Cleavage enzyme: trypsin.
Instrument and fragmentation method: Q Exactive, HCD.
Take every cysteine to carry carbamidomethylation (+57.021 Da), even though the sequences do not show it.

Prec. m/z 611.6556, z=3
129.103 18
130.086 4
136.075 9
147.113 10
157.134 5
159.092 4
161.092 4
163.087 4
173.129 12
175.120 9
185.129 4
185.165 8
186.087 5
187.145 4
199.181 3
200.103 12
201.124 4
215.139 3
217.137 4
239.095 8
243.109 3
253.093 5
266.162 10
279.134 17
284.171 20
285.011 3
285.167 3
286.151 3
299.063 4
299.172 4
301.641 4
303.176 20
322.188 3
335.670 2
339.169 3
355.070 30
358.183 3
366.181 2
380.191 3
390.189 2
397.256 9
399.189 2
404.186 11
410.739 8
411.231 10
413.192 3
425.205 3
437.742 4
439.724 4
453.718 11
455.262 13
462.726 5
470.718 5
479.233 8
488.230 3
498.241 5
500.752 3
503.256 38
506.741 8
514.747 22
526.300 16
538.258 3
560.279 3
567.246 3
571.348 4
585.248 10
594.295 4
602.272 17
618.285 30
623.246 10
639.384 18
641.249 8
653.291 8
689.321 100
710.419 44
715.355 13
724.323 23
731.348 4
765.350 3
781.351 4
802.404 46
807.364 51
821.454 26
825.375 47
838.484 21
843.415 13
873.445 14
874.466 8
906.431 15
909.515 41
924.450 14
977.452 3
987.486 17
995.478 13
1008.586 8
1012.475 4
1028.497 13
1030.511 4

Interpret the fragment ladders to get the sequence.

The precursor ion at m/z 611.6556 carries charge 3+, so its neutral mass is 1831.945 Da.

Beginning at water plus a proton (19.018), read the y ions from the C-terminus:
y1 147.113: +128.095 = K
y2 284.171: +137.058 = H
y3 397.256: +113.085 = L/I
y4 526.300: +129.044 = E
y5 639.384: +113.084 = L/I
y6 710.419: +71.035 = A
y7 838.484: +128.065 = Q
y8 909.515: +71.031 = A
y9 1008.586: +99.071 = V
Remainder from the last y ion to MH+: 824.37 = a gap, left open

For the b series, read from the N-terminus and start from a proton (1.007):
b2 185.129: +184.122 = a gap consistent with A + L/I
b3 322.188: +137.059 = H
b5 538.258: +216.070 = a gap consistent with D + T, or E + S
b6 653.291: +115.033 = D
b7 724.323: +71.032 = A
b8 825.375: +101.052 = T
b9 924.450: +99.075 = V
b10 995.478: +71.028 = A

Together the steps give [gap 184.122]H[gap 216.070]DATVAQALELHK, with each open stretch written as its mass. L = Leu or Ile.

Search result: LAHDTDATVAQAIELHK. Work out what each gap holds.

184.122: LA, 184.121 by calculation
216.070: DT, 216.075 by calculation
Its calculated mass is 1831.943 Da, and the precursor gives 1831.945.

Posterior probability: 99%
Ions assigned: [(129.10, "y1-H2O+"), (130.09, "y1-NH3+"), (147.11, "y1+"), (157.13, "a2+"), (173.13, "int. TV-CO"), (185.13, "b2+"), (200.10, "int. AQ"), (201.12, "int. TV"), (253.09, "int. HD"), (266.16, "y2-H2O+"), (284.17, "y2+"), (299.17, "int. VAQ"), (322.19, "b3+"), (380.19, "int. ELH"), (397.26, "y3+"), (404.19, "b8-H2O++"), (410.74, "y7-H2O++"), (411.23, "y7-NH3++"), (413.19, "b8++"), (453.72, "b9-H2O++"), (455.26, "y8++"), (462.73, "b9++"), (498.24, "b10++"), (526.30, "y4+"), (538.26, "b5+"), (639.38, "y5+"), (653.29, "b6+"), (710.42, "y6+"), (724.32, "b7+"), (807.36, "b8-H2O+"), (821.45, "y7-NH3+"), (825.38, "b8+"), (838.48, "y7+"), (906.43, "b9-H2O+"), (909.52, "y8+"), (924.45, "b9+"), (995.48, "b10+"), (1008.59, "y9+")]
Likely co-fragmented peptide: KQCANLQNAIADAEQR [z=3] - y1+ 175.12, y2+ 303.18, b4+ 488.23, y4+ 503.26, b5+ 602.27, y5+ 618.29, y6+ 689.32, b6+ 715.36, y7+ 802.40, b7+ 843.42, y8+ 873.45, y9+ 987.49, b9+ 1028.50